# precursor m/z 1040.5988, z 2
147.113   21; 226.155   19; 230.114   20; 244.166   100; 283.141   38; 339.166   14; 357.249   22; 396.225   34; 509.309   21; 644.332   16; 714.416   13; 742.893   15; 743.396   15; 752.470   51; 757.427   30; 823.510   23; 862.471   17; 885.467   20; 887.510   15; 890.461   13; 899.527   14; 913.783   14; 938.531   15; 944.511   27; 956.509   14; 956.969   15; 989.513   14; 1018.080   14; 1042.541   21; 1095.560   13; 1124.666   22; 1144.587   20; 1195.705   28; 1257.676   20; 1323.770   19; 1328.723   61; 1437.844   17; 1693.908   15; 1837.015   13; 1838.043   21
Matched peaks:
- y1, 147.113
- y2, 244.166
- y3, 357.249
- y7, 752.470
- y8, 823.510
- y11, 1124.666
- y12, 1195.705
- y13, 1323.770
- b6, 644.332
- b7, 757.427
- b8, 885.467
- b9, 956.509
- b11, 1144.587
- b12, 1257.676
- b13, 1328.723
- b17++, 862.471
- b18, 1837.015
- y2-H2O, 226.155
- int(PAN), 283.141
- int(PANL), 396.225
- int(PANLL), 509.309
Shortlist:
  KQQSTALQASTLAPANLLPK, 99%
Monoisotopic mass: 2079.1688 Da
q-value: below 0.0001
Protein match: Zinc finger protein 592 (ZNF592, Q92610)
Position in protein: 482-501
Species: Homo sapiens
Order taken from the database: K1-A6, S10-T11, P14-L17

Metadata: The sample was sourced from Homo sapiens. Sample conditions: strain: HEK293T; material: cells; treatment: paclitaxel (mitotic arrest); time: mitosis; medium: DMEM with 10% fetal bovine serum; extract: anti-FLAG immunoprecipitation, in-gel digest. The peptides come from proteins digested with trypsin. Fragment spectra were generated by HCD and measured on Q Exactive HF.